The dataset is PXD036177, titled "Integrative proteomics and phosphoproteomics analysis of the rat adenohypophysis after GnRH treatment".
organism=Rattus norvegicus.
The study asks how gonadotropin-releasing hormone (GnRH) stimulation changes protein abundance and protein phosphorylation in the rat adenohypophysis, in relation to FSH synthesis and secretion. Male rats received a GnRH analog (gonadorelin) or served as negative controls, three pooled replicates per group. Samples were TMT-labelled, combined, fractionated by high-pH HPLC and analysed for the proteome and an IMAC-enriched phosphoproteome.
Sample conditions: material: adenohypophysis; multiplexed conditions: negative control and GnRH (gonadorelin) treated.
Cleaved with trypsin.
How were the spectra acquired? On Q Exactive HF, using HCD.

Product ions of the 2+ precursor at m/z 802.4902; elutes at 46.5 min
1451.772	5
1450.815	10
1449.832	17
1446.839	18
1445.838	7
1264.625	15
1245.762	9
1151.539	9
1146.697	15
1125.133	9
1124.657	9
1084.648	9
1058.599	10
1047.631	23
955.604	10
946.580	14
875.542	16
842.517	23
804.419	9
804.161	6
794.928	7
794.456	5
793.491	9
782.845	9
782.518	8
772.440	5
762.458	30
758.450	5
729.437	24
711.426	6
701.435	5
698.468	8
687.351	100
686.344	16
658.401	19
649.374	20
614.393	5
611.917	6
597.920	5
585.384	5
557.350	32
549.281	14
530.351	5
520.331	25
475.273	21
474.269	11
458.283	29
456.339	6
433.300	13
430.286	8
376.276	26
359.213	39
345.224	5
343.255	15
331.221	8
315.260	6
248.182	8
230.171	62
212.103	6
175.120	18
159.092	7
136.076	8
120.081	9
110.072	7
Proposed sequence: [TMT6plex]-EVVTAIIESGK[TMT6plex]
ID confidence: almost certain, 99%
Molecular formula: C66[13C]8H128N14[15N]2O22
Calculated monoisotopic mass: 1602.9598 Da
Mass error: +3.8 ppm
Share of listed intensity explained: 51%
Bond coverage: 10 of 10
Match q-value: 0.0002
Order taken from the database: none
Fragment assignments:
1451.772	5 "?"
1450.815	10 "?"
1449.832	17 "?"
1446.839	18 "?"
1445.838	7 "?"
1264.625	15 "?"
1245.762	9 "y10+"
1151.539	9 "?"
1146.697	15 "y9+"
1125.133	9 "?"
1124.657	9 "?"
1084.648	9 "b8+"
1058.599	10 "?"
1047.631	23 "y8+"
955.604	10 "b7+"
946.580	14 "y7+"
875.542	16 "y6+"
842.517	23 "b6+"
804.419	9 "?"
804.161	6 "?"
794.928	7 "?"
794.456	5 "?"
793.491	9 "p-H2O++"
782.845	9 "?"
782.518	8 "?"
772.440	5 "?"
762.458	30 "y5+"
758.450	5 "?"
729.437	24 "b5+"
711.426	6 "b5-H2O+"
701.435	5 "?"
698.468	8 "?"
687.351	100 "?"
686.344	16 "?"
658.401	19 "b4+"
649.374	20 "y4+"
614.393	5 "?"
611.917	6 "?"
597.920	5 "?"
585.384	5 "?"
557.350	32 "b3+"
549.281	14 "?"
530.351	5 "?"
520.331	25 "y3+"
475.273	21 "?"
474.269	11 "?"
458.283	29 "b2+"
456.339	6 "?"
433.300	13 "y2+"
430.286	8 "a2+"
376.276	26 "y1+"
359.213	39 "b1+"
345.224	5 "?"
343.255	15 "?"
331.221	8 "a1+"
315.260	6 "?"
248.182	8 "?"
230.171	62 "cleaved tag"
212.103	6 "?"
175.120	18 "?"
159.092	7 "?"
136.076	8 "?"
120.081	9 "?"
110.072	7 "?"